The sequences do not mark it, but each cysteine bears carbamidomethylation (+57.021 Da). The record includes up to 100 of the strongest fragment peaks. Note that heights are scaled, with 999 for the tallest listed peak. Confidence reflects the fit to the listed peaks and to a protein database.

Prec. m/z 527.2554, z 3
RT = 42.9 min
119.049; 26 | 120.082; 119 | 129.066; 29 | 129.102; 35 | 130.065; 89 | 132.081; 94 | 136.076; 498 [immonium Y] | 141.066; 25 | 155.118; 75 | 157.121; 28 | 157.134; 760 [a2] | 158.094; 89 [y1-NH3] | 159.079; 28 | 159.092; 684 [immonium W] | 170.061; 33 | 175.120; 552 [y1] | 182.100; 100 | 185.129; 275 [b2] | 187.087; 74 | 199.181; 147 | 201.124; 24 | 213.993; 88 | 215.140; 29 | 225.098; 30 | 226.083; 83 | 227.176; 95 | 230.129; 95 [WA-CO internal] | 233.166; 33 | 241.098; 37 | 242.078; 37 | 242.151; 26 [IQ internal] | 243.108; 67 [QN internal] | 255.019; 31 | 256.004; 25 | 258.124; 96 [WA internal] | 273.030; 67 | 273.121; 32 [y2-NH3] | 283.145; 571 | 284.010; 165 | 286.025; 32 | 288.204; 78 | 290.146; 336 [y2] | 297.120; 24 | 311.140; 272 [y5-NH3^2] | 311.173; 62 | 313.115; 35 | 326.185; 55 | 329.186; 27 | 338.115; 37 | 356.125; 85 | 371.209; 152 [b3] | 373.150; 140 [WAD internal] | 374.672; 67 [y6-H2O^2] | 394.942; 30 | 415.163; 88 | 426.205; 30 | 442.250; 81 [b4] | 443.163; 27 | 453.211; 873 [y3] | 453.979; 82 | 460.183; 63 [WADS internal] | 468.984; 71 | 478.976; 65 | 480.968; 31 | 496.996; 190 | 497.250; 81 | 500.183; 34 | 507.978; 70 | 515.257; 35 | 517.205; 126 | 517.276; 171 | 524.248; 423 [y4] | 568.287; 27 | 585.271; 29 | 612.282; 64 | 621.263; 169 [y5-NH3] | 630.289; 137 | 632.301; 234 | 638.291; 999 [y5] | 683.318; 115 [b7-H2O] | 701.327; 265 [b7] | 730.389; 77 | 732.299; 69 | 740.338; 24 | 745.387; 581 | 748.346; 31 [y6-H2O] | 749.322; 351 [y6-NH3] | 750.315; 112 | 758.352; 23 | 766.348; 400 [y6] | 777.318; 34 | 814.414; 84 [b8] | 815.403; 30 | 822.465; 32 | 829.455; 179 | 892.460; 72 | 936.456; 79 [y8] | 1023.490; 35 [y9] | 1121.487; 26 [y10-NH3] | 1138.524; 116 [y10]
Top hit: ALWADSGIQNAYDR
Certainty: 99%
Other possibilities: nothing close
Protein: Guanine nucleotide-binding protein subunit alpha-13 (GNA13, Q14344) | Protein's organism: Homo sapiens

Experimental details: Organism: Homo sapiens. The protease used was trypsin. These are HCD spectra.